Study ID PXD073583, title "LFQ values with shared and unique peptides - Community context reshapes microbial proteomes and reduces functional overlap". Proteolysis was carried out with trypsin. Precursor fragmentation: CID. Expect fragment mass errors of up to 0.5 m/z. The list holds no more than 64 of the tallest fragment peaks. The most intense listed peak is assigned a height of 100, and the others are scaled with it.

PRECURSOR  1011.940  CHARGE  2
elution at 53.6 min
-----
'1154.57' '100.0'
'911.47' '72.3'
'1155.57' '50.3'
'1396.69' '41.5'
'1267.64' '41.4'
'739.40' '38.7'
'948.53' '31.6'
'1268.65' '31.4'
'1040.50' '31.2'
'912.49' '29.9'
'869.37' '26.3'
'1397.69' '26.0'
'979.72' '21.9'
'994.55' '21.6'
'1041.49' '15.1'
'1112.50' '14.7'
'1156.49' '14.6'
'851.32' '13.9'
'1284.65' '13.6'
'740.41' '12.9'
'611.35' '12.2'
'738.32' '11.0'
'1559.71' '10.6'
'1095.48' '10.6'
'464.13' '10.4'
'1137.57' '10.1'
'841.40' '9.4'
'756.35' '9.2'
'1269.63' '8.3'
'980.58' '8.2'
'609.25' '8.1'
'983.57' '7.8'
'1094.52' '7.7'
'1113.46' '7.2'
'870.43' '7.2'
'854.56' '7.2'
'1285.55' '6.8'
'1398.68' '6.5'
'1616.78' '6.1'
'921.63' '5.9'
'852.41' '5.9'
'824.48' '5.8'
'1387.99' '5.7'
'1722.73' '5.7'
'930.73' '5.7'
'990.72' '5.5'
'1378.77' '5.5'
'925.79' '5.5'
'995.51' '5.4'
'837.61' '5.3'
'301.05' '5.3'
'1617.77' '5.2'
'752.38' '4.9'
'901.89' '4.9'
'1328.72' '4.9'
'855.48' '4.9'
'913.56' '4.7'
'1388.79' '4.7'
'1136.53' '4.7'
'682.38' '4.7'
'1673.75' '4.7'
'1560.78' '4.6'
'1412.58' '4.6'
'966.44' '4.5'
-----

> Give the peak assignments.
y_5 = 611.35, y_6 = 682.38, y_7 = 739.40, y_8 = 854.56, y_9 = 911.47, y_10 = 1040.50, y_11 = 1154.57, y_12 = 1267.64, y_13 = 1396.69, y_15 = 1616.78, y_16 = 1673.75, y_17++ = 901.89, b_5 = 464.13, b_7 = 756.35, b_8 = 869.37, b_9 = 983.57, b_10 = 1112.50, b_12 = 1284.65, b_14 = 1412.58, b_16 = 1722.73, y_11-H2O = 1136.53, y_11-NH3 = 1137.57, y_13-H2O = 1378.77, y_18-H2O++ = 921.63, b_6-H2O = 609.25, b_7-H2O = 738.32, b_8-H2O = 851.32, b_9-NH3 = 966.44, b_10-H2O = 1094.52, b_10-NH3 = 1095.48, a_8 = 841.40, y_14 or b_15 = 1559.71, y_7 M+1 = 740.41, y_8 M+1 = 855.48, b_8 M+1 = 870.43, y_9 M+1 = 912.49, y_10 M+1 = 1041.49, b_10 M+1 = 1113.46, y_11 M+1 = 1155.57, y_12 M+1 = 1268.65, b_12 M+1 = 1285.55, y_13 M+1 = 1397.69, y_15 M+1 = 1617.77

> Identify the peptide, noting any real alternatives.
YGEGGYEINEGDGAFYGPK
Posterior probability: 0.99
Not ruled out: nothing close

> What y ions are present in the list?
y5, y6, y7, y8, y9, y10, y11, y12, y13, y15, y16 and y17.

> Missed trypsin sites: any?
None.